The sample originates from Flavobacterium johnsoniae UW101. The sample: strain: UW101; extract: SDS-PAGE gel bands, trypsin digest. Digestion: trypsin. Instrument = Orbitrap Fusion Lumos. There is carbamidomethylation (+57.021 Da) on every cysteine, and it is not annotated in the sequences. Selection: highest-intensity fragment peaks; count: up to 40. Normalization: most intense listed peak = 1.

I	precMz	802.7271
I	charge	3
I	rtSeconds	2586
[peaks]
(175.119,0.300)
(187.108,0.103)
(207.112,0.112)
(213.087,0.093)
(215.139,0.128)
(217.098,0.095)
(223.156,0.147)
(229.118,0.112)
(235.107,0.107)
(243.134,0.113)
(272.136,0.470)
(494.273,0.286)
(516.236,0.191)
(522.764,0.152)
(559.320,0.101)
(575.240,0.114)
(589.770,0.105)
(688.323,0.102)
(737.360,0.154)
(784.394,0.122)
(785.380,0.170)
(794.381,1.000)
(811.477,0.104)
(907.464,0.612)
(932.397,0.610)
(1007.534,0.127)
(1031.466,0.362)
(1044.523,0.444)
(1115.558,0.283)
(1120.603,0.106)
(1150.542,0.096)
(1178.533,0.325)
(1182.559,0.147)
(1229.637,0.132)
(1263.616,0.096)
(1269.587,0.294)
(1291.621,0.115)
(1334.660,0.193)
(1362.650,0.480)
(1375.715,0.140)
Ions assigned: 175.119 (y1) | 215.139 (internal LE-CO) | 229.118 (internal DL) | 243.134 (internal LE) | 272.136 (b2) | 494.273 (y4) | 516.236 (b9²⁺) | 522.764 (y10²⁺) | 575.240 (b5) | 589.770 (b10²⁺) | 688.323 (b6) | 737.360 (y7) | 794.381 (y8) | 907.464 (y9) | 932.397 (b8) | 1031.466 (b9) | 1044.523 (y10) | 1115.558 (y11) | 1150.542 (a10) | 1178.533 (b10) | 1263.616 (a11) | 1291.621 (b11) | 1334.660 (a12) | 1362.650 (b12) | 1375.715 (y13)
Likeliest peptide: RN[Deamidated]STDLEDVFLAHIGGADTFAR [98%]
Intensity explained: 78%
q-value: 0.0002
Protein match: Xylose isomerase (xylA, A5FID3)
Observed mass: 2405.159 Da
Order taken from the database: R1-N2, S3-D5, E7-D8, G16-D18, T19-A21